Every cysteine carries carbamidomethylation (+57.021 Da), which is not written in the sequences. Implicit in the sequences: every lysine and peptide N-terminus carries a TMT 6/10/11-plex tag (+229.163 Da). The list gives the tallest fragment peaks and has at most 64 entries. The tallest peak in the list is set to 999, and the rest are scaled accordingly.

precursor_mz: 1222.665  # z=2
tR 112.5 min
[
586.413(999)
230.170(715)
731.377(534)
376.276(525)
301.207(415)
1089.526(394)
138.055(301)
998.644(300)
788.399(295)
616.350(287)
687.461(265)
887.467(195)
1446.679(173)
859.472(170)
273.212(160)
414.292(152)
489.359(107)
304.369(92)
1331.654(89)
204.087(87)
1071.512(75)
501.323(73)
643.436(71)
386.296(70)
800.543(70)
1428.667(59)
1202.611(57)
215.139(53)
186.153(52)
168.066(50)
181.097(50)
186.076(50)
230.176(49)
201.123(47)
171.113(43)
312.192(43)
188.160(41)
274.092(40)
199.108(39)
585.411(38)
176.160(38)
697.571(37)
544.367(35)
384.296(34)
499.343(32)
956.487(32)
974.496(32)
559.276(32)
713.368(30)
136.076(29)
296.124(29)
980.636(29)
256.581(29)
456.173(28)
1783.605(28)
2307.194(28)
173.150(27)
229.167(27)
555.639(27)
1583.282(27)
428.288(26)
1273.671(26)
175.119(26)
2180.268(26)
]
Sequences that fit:
- ALSDDGVSDLEDPTLTPLK - 99%
PTMs: only the fixed ones; Intensity explained: 82%; Bond coverage: 17 of 18; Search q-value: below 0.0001; From protein: Gasdermin-E (GSDME, O60443); Species: Homo sapiens; Observed mass: 2443.315 Da; Residues whose order the peaks leave open: P13-T14
Fragment ions:
[
586.413(999) = y3
230.170(715) = tag ion
731.377(534) = b5
376.276(525) = y1
301.207(415) = b1
1089.526(394) = b9
138.055(301) = ?
998.644(300) = y7
788.399(295) = b6
616.350(287) = b4
687.461(265) = y4
887.467(195) = b7
1446.679(173) = b12
859.472(170) = a7
273.212(160) = a1
414.292(152) = b2
489.359(107) = y2
304.369(92) = ?
1331.654(89) = b11
204.087(87) = ?
1071.512(75) = b9-H2O
501.323(73) = b3
643.436(71) = ?
386.296(70) = a2
800.543(70) = y5
1428.667(59) = b12-H2O
1202.611(57) = b10
215.139(53) = internal-TL
186.153(52) = ?
168.066(50) = ?
181.097(50) = internal-PT-H2O
186.076(50) = ?
230.176(49) = ?
201.123(47) = internal-LS
171.113(43) = internal-PT-CO
312.192(43) = internal-PTL
188.160(41) = ?
274.092(40) = ?
199.108(39) = internal-PT
585.411(38) = ?
176.160(38) = ?
697.571(37) = ?
544.367(35) = ?
384.296(34) = ?
499.343(32) = ?
956.487(32) = b8-H2O
974.496(32) = b8
559.276(32) = ?
713.368(30) = b5-H2O
136.076(29) = ?
296.124(29) = ?
980.636(29) = y7-H2O
256.581(29) = ?
456.173(28) = ?
1783.605(28) = ?
2307.194(28) = ?
173.150(27) = ?
229.167(27) = ?
555.639(27) = ?
1583.282(27) = ?
428.288(26) = ?
1273.671(26) = ?
175.119(26) = ?
2180.268(26) = ?
]

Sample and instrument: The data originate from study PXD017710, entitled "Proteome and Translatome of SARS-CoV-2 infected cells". Taxonomy: Homo sapiens. Conditions of this sample: run type: fraction series; material: cells; fraction: 2. Proteins were cut into peptides with trypsin. The instrument was Q Exactive HF, and the fragmentation method was HCD.